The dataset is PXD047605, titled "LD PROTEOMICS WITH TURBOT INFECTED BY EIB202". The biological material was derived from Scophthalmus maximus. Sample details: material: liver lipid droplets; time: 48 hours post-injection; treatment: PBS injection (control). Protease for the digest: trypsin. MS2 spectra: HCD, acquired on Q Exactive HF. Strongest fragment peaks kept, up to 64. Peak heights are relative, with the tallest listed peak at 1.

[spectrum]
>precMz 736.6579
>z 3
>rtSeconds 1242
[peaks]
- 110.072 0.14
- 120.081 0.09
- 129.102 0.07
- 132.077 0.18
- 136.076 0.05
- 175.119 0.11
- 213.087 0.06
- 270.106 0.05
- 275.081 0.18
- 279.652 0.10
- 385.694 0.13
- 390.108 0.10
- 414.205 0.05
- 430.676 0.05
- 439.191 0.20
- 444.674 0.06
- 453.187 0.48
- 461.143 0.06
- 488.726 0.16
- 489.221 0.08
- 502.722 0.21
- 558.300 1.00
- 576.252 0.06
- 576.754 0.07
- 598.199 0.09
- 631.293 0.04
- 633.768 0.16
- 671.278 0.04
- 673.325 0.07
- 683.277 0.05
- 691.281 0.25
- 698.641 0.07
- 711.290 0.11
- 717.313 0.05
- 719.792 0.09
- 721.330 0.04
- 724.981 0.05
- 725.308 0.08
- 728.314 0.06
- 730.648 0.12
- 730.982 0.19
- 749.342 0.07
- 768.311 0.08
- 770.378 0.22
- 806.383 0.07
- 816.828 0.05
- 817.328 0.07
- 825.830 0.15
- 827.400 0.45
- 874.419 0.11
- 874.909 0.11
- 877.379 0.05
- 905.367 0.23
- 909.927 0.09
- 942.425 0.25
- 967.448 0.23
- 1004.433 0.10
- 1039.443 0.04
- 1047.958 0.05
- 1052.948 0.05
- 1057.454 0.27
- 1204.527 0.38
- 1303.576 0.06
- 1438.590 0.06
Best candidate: NC[+57.0215]DAHLGHVFDDGPDPTGQR (confidence 99%)
Mods: carbamidomethylation on C2
Molecular formula: C91H134N30O33S
Calculated mass: 2206.9450 Da
Precursor error: +3.1 ppm
Share of listed intensity explained: 82%
Cleavages seen: 16 of 19
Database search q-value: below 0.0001
From protein: Peptide-methionine (R)-S-oxide reductase (msrb2, A0A8D3CN99)
Protein's organism: Scophthalmus maximus
Measured neutral mass: 2206.952 Da
Peaks accounted for: {"110.072": "imm. H", "120.081": "imm. F", "175.119": "y1", "213.087": "internal-PD", "270.106": "internal-DGP", "275.081": "b2", "279.652": "y5²⁺", "385.694": "y7²⁺", "390.108": "b3", "414.205": "y8²⁺", "444.674": "b8-NH3²⁺", "453.187": "b8²⁺", "461.143": "b4", "502.722": "b9²⁺", "558.300": "y5", "576.252": "b10²⁺", "576.754": "b10²⁺ M+1", "598.199": "b5", "633.768": "b11²⁺", "673.325": "y6", "691.281": "b12²⁺", "698.641": "y19³⁺", "711.290": "b6", "719.792": "b13²⁺", "730.648": "prec-H2O³⁺", "730.982": "prec-NH3³⁺", "749.342": "y14²⁺", "768.311": "b7", "770.378": "y7", "816.828": "b15-H2O²⁺", "817.328": "b15-NH3²⁺", "825.830": "b15²⁺", "827.400": "y8", "874.419": "y16²⁺", "905.367": "b8", "909.927": "y17²⁺", "942.425": "y9", "967.448": "y18²⁺", "1004.433": "b9", "1039.443": "y10-H2O", "1057.454": "y10", "1204.527": "y11", "1303.576": "y12", "1438.590": "b13"}